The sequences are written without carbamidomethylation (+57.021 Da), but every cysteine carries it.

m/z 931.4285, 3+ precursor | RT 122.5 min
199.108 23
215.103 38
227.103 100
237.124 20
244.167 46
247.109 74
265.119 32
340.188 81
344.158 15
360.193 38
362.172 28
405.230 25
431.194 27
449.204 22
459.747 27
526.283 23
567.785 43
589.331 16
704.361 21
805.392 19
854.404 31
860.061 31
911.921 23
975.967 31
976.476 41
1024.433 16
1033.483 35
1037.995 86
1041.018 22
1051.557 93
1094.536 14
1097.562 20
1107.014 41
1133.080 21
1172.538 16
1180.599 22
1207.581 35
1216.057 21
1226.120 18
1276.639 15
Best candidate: DVFSMFDKDNSGSIDTDELRDVMR, 90%
Mods: none | Share of listed intensity explained: 37% | Cleavages seen: 11 of 23 | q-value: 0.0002 | Source protein: EF-hand domain-containing protein (NEMVEDRAFT_v1g247005, A7SRU9) | Residues: 11-34 | Residues whose order the peaks leave open: D1-V2, N10-D15, T16-D17, E18-D21, V22-R24
Assigned peaks: 567.785 y(9)++; 976.476 y(17)++ isotope; 1107.014 y(19)++; 215.103 b(2); 1033.483 y(18)++; 860.061 y(22)+++; 975.967 y(17)++; 854.404 y(15)++; 362.172 b(3); 431.194 b(4)-H2O; 459.747 y(7)++; 405.230 y(3); 911.921 y(16)++; 449.204 b(4); 1216.057 y(21)++; 1172.538 y(20)++; 344.158 b(3)-H2O

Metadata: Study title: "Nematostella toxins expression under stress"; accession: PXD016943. Sampled organism(s): Nematostella vectensis. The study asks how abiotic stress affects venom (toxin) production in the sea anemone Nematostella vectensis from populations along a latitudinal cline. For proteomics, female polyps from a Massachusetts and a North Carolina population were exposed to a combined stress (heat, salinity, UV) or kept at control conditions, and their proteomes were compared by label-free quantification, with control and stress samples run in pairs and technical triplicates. The sample: material: whole polyps (3 females pooled); strain: North Carolina population; treatment: control (20 °C, normal conditions). Proteolysis: trypsin. Fragmentation by HCD; spectra measured on Q Exactive.